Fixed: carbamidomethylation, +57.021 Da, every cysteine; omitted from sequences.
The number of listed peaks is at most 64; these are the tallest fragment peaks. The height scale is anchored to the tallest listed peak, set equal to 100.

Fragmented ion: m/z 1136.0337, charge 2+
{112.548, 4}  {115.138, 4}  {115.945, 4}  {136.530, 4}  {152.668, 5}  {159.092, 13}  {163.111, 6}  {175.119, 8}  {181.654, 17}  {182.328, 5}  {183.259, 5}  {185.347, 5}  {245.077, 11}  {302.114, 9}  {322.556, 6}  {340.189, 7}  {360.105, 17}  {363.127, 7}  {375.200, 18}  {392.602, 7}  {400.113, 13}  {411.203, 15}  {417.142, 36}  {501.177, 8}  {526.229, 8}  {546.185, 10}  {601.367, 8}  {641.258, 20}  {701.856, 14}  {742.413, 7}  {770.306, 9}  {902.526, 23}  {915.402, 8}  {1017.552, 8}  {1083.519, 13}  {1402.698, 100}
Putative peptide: (pyro)-QIWDDEVPGACDSTLLIAER
Conf.: 99%
Modified residues: cyclisation to pyroglutamate on the N-terminus
Formula: C98H151N25O35S
Theoretical neutral mass: 2270.0525 Da
Bond coverage: 10 of 19
Measured neutral mass: 2270.053 Da
Identified fragments: 159.092 imm(W), 175.119 y1, 245.077 internal-DE, 302.114 internal-WD, 360.105 internal-DDE, 375.200 y3, 411.203 b3, 417.142 internal-WDD, 501.177 internal-PGACD, 526.229 b4, 546.185 internal-WDDE, 601.367 y5, 641.258 b5, 701.856 y13 2+, 770.306 b6, 902.526 y8, 1017.552 y9, 1402.698 y13

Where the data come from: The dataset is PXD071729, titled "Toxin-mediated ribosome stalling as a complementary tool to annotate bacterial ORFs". Sample origin: Mycobacterium tuberculosis H37Rv. Cleavage enzyme: trypsin. Instrument = Orbitrap Eclipse.